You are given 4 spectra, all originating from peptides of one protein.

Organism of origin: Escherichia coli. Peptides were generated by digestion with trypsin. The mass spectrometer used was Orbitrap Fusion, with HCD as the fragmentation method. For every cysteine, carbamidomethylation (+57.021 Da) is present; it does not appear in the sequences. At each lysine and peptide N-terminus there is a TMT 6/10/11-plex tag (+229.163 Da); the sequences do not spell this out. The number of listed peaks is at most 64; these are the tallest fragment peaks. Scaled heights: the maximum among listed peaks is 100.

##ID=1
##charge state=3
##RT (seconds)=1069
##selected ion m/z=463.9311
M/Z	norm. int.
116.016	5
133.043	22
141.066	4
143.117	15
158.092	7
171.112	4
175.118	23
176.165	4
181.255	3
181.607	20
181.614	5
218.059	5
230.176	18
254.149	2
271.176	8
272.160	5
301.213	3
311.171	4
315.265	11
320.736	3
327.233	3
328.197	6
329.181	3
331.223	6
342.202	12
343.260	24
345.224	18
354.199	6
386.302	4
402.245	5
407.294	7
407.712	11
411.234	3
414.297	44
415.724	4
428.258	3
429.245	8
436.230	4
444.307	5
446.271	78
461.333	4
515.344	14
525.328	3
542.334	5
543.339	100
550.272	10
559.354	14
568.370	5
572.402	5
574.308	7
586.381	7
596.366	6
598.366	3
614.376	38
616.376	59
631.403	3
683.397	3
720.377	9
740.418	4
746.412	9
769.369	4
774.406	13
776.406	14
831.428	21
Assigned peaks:
y_1 +R	175.118
y_3 +GI	345.224
y_4 +T	446.271
y_5 +I	559.354
y_6 +G	616.376
y_7 +C	776.406
b_1 +I	343.260
b_2 +A	414.297
b_3 +E	543.339
b_4 +A	614.376
b_5 +C	774.406
b_6 +G	831.428
y_1-NH3	158.092
y_2-NH3	271.176
y_3-NH3	328.197
y_4-H2O	428.258
y_4-NH3	429.245
y_5-NH3	542.334
y_6-H2O	598.366
b_3-H2O	525.328
b_4-H2O	596.366
a_1	315.265
a_2	386.302
a_3	515.344
a_4	586.381
a_5	746.412
int GI-CO	143.117
int GI	171.112
int CG	218.059
int GIT-H2O	254.149
int GIT	272.160
int GITG	329.181
Imm-C(cam)	133.043
Proposed peptides:
1) IAEACGITGIR (confidence 99%)

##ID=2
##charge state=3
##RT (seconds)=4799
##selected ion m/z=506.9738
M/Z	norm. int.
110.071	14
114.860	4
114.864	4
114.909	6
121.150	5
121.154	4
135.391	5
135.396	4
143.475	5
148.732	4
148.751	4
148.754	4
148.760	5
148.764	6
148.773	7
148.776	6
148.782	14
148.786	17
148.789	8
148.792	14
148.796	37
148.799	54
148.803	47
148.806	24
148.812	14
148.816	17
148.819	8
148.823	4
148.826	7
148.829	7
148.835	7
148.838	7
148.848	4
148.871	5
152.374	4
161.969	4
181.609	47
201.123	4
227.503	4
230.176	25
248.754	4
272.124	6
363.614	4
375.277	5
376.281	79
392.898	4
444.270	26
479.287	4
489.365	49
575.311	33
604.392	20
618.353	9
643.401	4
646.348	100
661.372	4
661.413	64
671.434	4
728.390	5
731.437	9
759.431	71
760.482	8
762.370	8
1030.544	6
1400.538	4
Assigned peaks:
y_1 +K	376.281
y_2 +I	489.365
y_3 +D	604.392
y_4 +G	661.413
y_5 +V	760.482
b_2 +VD	444.270
b_3 +M	575.311
b_4 +A	646.348
b_5 +L	759.431
b_8 +VGD	1030.544
y_4-H2O	643.401
a_4	618.353
a_5	731.437
Proposed peptides:
1) VDMALVGDIK (confidence 99%)

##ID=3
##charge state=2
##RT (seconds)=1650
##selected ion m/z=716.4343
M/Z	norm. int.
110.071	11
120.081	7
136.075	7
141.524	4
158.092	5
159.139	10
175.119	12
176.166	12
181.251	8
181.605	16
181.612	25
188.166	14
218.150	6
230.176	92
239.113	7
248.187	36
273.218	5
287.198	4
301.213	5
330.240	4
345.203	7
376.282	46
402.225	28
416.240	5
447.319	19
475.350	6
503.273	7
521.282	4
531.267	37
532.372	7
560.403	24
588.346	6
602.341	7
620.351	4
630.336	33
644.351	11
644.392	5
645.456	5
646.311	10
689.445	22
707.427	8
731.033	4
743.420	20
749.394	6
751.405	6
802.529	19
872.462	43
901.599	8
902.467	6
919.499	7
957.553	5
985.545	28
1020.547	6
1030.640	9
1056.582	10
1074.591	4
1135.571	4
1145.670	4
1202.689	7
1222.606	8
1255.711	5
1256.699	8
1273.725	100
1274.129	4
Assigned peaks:
y_1 +K	376.282
y_2 +A	447.319
y_3 +L	560.403
y_4 +E	689.445
y_5 +I	802.529
y_6 +V	901.599
y_7 +E	1030.640
y_8 +D	1145.670
b_1 +G	287.198
b_2 +D	402.225
b_3 +E	531.267
b_4 +V	630.336
b_5 +I	743.420
b_6 +E	872.462
b_7 +L	985.545
b_8 +A	1056.582
a_3	503.273
a_4	602.341
a_7	957.553
prec-H2O^2	707.427
Proposed peptides:
1) GDEVIELAK (confidence 99%)

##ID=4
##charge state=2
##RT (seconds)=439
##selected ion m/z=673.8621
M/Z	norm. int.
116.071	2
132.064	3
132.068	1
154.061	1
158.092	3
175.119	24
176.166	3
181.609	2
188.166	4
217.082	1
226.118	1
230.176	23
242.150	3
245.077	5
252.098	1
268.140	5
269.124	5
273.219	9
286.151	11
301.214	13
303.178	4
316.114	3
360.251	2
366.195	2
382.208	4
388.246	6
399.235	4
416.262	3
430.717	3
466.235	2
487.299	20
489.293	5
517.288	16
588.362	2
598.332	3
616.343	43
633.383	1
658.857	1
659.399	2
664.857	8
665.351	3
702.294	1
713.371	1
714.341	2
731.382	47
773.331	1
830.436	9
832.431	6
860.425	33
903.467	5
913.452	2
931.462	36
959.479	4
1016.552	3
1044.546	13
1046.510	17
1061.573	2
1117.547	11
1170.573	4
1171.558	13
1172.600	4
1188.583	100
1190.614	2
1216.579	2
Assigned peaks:
y_1 +R	175.119
y_2 +Q	303.178
y_3 +L	416.262
y_4 +A	487.299
y_7 +VDE	830.436
y_8 +E	959.479
y_9 +S	1046.510
b_5	731.382
b_6 +E	860.425
b_7 +A	931.462
b_8 +L	1044.546
b_9 +Q	1172.600
y_1-NH3	158.092
y_2-NH3	286.151
y_3-NH3	399.235
y_6-NH3	714.341
b_5-H2O	713.371
b_7-H2O	913.452
a_6	832.431
a_7	903.467
a_8	1016.552
prec-H2O^2	664.857
prec-NH3^2	665.351
int SE	217.082
int LQ	242.150
int DE	245.077
int DEA	316.114
Proposed peptides:
1) ASEVDEALQR (confidence 99%)

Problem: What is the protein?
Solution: Pyruvate dehydrogenase [ubiquinone] (poxB, P07003).

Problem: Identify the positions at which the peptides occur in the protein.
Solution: VDMALVGDIK (304-313), IAEACGITGIR (490-500), ASEVDEALQR (504-513), GDEVIELAK (559-567).

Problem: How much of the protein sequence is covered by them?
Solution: A total of 40 of 572 residues (7%).